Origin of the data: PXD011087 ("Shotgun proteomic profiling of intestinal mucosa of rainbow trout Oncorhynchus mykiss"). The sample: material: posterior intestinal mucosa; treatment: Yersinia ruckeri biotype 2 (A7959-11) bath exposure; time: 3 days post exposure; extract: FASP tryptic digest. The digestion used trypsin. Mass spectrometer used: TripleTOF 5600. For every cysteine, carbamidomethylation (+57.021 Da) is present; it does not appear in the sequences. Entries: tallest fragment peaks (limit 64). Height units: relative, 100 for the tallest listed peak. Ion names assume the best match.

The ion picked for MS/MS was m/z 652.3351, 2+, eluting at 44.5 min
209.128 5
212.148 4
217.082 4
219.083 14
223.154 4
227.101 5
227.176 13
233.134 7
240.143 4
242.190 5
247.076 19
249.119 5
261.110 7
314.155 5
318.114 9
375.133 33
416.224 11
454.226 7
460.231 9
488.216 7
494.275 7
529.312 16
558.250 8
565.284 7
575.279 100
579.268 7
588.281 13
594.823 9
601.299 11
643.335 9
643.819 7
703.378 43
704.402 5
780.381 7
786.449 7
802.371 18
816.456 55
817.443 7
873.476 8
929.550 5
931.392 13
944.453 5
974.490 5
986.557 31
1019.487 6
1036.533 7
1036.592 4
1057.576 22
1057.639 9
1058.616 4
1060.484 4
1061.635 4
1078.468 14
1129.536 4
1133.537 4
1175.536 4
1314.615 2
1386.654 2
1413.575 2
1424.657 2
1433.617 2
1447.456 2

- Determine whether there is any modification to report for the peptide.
  No, there is none to report.

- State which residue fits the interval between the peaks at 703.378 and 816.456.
  Observed difference: 113.078. Matching residue: leucine or isoleucine (L/I). Residue mass: 113.084.

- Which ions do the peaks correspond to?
  217.082: internal ES, 219.083: a2, 227.101: internal PE, 227.176: internal LL, 247.076: b2, 318.114: b3, 375.133: b4, 488.216: b5, 529.312: y10++, 558.250: y5-NH3, 565.284: b11++, 575.279: y5, 594.823: y11++, 601.299: b6, 643.335: p-H2O++, 643.819: p-NH3++, 703.378: y6, 816.456: y7, 929.550: y8, 986.557: y9, 1129.536: b11

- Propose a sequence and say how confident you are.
  1. DMAGLLKPESSR: 0.99

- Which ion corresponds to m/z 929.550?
  The peak at m/z 929.550 belongs to y8, i.e. the last 8 residues (LLKPESSR), charge 1+.

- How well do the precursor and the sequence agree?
  That is an error of -3.5 ppm, since the calculated m/z is 652.3374.

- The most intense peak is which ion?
  Identity of m/z 575.279: y5 - the last 5 residues (PESSR), charge 1+.